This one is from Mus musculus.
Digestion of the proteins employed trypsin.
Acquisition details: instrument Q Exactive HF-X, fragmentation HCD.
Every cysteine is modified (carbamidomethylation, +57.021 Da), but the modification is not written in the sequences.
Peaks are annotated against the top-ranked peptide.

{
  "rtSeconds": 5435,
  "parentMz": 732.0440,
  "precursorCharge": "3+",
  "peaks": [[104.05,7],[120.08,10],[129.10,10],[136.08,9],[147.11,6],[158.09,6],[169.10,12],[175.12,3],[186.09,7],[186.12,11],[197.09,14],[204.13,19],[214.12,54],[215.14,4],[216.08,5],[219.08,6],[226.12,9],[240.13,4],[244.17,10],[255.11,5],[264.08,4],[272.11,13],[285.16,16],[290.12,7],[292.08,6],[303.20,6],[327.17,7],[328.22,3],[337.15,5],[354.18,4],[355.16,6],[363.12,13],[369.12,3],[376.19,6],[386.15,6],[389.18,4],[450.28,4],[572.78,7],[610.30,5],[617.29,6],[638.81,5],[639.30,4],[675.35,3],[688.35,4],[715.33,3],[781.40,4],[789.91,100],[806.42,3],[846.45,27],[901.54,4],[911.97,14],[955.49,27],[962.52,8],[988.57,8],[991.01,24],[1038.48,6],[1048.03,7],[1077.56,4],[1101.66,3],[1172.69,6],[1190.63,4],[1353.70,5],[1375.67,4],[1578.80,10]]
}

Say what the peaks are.
789.91 y13++
214.12 b2+
955.49 y16++
846.45 y14++
991.01 y17++
204.13 y2+
285.16 b3+
197.09 b2-NH3+
911.97 y15++
272.11 ASM-H2O internal
186.12 a2+
129.10 y1-H2O+
1578.80 y13+
120.08 imm(F)
226.12 PQ internal
136.08 imm(Y)
962.52 y8+
186.09 NA internal
290.12 ASM internal
1048.03 y18++
104.05 imm(M)
219.08 SM internal
303.20 y3+
158.09 NA-CO internal
355.16 b4-NH3+
617.29 PQYID internal
147.11 y1+
1353.70 y11+
610.30 y5+
354.18 b4-H2O+
781.40 y13-NH3++
450.28 y4+
389.18 PQY internal
1077.56 y9+
1190.63 y10+
806.42 y7+

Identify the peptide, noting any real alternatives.
VNASMLPQYIDRPVCFVGK
How sure: 99%
Further peaks fit a co-eluting peptide: CMALSTAILVGEAK (2+), giving b2+ 292.08, b3+ 363.12, y9+ 901.54, y10+ 988.57, y12+ 1172.69